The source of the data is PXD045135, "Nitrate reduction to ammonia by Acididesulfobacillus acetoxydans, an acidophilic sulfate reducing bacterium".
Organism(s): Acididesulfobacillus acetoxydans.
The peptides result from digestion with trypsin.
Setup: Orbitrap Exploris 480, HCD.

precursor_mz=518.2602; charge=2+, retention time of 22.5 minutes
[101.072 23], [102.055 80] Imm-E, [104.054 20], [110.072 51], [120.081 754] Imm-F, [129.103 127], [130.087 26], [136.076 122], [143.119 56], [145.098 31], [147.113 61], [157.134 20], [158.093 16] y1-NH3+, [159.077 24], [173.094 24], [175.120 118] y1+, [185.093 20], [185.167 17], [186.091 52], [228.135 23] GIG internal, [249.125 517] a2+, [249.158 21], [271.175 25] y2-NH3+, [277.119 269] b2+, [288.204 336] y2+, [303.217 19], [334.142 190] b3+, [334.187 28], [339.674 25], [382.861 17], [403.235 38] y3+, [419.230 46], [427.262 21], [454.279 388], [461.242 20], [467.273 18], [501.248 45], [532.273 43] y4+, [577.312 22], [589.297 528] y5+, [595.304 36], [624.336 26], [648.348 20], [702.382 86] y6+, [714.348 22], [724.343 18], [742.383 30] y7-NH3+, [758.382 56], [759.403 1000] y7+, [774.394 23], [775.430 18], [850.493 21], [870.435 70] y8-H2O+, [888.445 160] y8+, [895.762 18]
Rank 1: FEGIGEDLR
Confidence in the match: confident, 99%
PTMs: none
Calculated mass: 1034.5033 Da
Share of listed intensity explained: 73%
Species: Acididesulfobacillus acetoxydans
Observed mass: 1034.506 Da
Stretches of unproven order: none